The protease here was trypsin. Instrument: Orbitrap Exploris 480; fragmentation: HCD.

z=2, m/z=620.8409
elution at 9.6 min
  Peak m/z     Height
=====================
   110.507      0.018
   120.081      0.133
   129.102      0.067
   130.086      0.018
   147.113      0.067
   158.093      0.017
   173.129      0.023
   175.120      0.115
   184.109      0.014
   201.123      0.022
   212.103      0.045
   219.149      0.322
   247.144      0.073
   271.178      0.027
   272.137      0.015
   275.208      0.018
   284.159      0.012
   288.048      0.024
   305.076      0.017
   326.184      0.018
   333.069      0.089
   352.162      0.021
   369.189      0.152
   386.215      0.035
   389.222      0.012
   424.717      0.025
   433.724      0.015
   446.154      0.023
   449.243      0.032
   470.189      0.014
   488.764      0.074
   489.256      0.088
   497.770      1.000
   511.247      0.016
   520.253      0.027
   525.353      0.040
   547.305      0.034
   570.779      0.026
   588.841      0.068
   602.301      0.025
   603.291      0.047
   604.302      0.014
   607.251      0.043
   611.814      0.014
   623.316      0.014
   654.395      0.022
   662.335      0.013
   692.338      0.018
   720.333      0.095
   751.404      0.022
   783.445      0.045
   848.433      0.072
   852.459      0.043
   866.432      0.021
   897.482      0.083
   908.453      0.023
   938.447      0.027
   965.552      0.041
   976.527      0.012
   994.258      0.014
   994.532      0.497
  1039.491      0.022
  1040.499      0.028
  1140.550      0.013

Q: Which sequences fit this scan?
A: {"FVPNEEHLKK": "99%"}

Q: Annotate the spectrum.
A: 497.770 y8++; 994.532 y8; 219.149 a2; 120.081 immonium F; 720.333 int(PNEEHL); 489.256 y8-NH3++; 897.482 y7; 488.764 y8-H2O++; 247.144 b2; 129.102 y1-H2O; 147.113 y1; 212.103 int(PN); 783.445 y6; 607.251 int(PNEEH); 525.353 y4; 547.305 y9++; 449.243 y7++; 654.395 y5; 275.208 y2; 130.086 y1-NH3; 326.184 b3-H2O; 470.189 int(PNEE); 184.109 int(PN-CO); 976.527 y8-H2O

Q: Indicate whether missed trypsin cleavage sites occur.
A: The missed-cleavage count is 1, with no cut after K9.

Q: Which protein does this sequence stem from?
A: Flavodoxin:Beta-lactamase-like (MMP1162, Q6LY31, Methanococcus maripaludis), residues 367 to 376.

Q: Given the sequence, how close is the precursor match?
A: Calculation gives m/z 620.8379, hence an error of +4.9 ppm.

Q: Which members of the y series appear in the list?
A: y1, y2, y4, y5, y6, y7, y8 and y9.